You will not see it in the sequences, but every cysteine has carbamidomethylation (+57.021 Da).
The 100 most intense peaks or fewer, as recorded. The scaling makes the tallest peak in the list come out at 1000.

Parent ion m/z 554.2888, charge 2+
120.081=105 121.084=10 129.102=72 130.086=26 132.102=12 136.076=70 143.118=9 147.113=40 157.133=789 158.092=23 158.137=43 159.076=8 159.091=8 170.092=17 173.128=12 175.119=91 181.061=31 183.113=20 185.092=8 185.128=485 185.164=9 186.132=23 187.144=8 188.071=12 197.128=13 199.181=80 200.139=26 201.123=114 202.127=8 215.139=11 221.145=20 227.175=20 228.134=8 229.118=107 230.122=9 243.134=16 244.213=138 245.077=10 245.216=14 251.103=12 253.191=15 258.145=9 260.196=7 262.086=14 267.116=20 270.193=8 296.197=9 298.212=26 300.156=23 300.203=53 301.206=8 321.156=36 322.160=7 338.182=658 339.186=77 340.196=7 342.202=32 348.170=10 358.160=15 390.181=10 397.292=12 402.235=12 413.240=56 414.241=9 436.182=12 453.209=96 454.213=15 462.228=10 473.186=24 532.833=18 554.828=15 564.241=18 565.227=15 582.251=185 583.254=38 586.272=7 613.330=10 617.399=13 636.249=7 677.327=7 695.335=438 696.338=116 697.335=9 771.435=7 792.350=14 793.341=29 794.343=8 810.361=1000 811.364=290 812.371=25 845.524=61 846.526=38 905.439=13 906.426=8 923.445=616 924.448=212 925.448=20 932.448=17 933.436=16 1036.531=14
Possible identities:
* ALIDIEDYR (99%)
PTMs: none
Calculated mass: 1106.5608 Da
Intensity explained: 85%
Bonds covered: 8 of 8
Protein's organism: Entamoeba histolytica
Peak annotations: 810.361 -> y6 | 157.133 -> a2 | 338.182 -> y2 | 923.445 -> y7 | 185.128 -> b2 | 695.335 -> y5 | 811.364 -> y6 13C | 924.448 -> y7 13C | 582.251 -> y4 | 696.338 -> y5 13C | 201.123 -> int ID-CO | 229.118 -> int ID | 453.209 -> y3 | 175.119 -> y1 | 199.181 -> int LI-CO | 339.186 -> y2 13C | 136.076 -> immonium Y | 413.240 -> b4 | 158.137 -> a2 13C | 583.254 -> y4 13C | 321.156 -> y2-NH3 | 342.202 -> int LID | 793.341 -> y6-NH3 | 298.212 -> b3 | 812.371 -> y6 13C2 | 473.186 -> int DIED | 186.132 -> b2 13C | 158.092 -> y1-NH3 | 925.448 -> y7 13C2 | 227.175 -> int LI | 564.241 -> y4-H2O | 243.134 -> int IE | 358.160 -> int DIE | 565.227 -> y4-NH3 | 454.213 -> y3 13C | 792.350 -> y6-H2O | 1036.531 -> y8 | 905.439 -> y7-H2O | 436.182 -> y3-NH3 | 215.139 -> int IE-CO | 348.170 -> y5++ | 462.228 -> y7++ | 245.077 -> int ED | 230.122 -> int ID 13C | 697.335 -> y5 13C2 | 414.241 -> b4 13C | 794.343 -> y6-NH3 13C | 906.426 -> y7-NH3 | 202.127 -> int ID-CO 13C | 322.160 -> y2-NH3 13C | 677.327 -> y5-H2O

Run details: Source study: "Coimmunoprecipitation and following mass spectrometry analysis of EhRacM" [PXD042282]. The sample is from Entamoeba histolytica HM-1:IMSS. Recorded for this sample: strain: HM-1:IMSS; material: trophozoites; genotype: empty vector (pEhEx-HA mock); treatment: DSP crosslinking; medium: BIS medium; extract: anti-HA co-immunoprecipitation eluate. Proteolytic enzyme: trypsin. Spectrometer: Orbitrap Fusion Lumos.